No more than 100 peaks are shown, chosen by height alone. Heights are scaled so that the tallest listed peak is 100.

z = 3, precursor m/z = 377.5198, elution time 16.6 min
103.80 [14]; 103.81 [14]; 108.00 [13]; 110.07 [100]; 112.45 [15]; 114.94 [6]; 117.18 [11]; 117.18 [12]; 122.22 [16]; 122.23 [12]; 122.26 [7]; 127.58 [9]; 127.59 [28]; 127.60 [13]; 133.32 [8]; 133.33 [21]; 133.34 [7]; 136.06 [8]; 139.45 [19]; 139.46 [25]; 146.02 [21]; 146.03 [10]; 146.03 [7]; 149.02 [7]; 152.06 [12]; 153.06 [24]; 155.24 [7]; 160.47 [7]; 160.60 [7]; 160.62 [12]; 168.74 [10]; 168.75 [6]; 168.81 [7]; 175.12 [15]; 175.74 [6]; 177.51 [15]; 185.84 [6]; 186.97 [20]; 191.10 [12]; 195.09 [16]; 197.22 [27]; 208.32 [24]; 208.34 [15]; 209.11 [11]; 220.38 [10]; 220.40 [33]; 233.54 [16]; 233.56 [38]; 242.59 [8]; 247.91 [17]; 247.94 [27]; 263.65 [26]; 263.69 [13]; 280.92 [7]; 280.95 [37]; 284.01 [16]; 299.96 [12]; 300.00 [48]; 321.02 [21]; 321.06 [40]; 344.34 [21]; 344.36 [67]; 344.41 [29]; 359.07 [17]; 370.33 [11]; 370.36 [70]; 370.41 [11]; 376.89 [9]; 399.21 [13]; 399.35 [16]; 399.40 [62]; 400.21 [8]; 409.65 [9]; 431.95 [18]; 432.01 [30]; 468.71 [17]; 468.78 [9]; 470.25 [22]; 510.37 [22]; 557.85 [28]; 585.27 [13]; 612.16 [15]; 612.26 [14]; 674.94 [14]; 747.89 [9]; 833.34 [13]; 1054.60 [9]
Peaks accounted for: y1 (175.12); y3 (399.21); y4 (470.25); y5 (585.27); b2 (195.09); y3-H2O(2+) (191.10); Imm-H (110.07)
Likeliest peptide: HGLHTDASHR
Probability: 90%
Chemical formula: C46H71N19O15; Mass error: -0.1 ppm; Matched intensity: 12%; Protein: Phenylalanine--tRNA ligase beta subunit (pheT, Q8XE32); Residues whose order the peaks leave open: H1-G2, L3-T5, S8-H9

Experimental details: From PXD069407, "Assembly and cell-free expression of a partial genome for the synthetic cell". Experimental condition: material: cell-free expression reaction (PURE system); time: 16 h at 37 °C; extract: tryptic digest. enzyme=trypsin. Source instrument: Q Exactive.